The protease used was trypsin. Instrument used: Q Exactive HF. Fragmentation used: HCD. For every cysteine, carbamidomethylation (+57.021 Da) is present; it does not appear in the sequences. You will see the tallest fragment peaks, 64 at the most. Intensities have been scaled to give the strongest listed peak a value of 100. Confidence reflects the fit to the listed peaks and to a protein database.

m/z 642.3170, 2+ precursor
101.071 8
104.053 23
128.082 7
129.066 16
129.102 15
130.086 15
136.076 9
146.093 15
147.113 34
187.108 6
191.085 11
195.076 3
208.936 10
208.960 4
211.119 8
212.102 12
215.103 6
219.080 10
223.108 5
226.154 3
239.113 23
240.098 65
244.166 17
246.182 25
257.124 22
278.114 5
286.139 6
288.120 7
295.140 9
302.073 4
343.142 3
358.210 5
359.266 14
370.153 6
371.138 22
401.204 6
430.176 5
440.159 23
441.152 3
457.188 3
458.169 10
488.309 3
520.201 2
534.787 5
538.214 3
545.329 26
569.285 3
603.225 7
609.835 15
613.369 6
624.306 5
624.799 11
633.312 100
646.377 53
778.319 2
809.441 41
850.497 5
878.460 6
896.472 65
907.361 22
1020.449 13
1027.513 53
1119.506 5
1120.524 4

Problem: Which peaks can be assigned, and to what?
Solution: 147.113 [y1], 246.182 [y2], 359.266 [y3], 488.309 [y4], 545.329 [y5], 646.377 [y6], 809.441 [y7], 896.472 [y8], 1027.513 [y9], 257.124 [b2], 129.102 [y1-18], 130.086 [y1-17], 878.460 [y8-18], 569.285 [y10-18^2], 239.113 [b2-18], 240.098 [b2-17], 370.153 [b3-18], 371.138 [b3-17], 457.188 [b4-18], 458.169 [b4-17], 778.319 [b7-18], 907.361 [b8-18], 1020.449 [b9-18], 1119.506 [b10-18], 101.071 [a1], 633.312 [p-18^2], 191.085 [MS-28 internal], 219.080 [MS internal], 288.120 [TGE internal], 401.204 [TGEI internal], 104.053 [Imm-M], 136.076 [Imm-Y]

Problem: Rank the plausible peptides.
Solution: {"QQMSYTGEIVK": "very high, 99%"}

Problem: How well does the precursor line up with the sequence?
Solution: From the calculated m/z, 642.3186, an error of -2.6 ppm follows.

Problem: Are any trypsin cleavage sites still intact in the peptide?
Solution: No missed sites.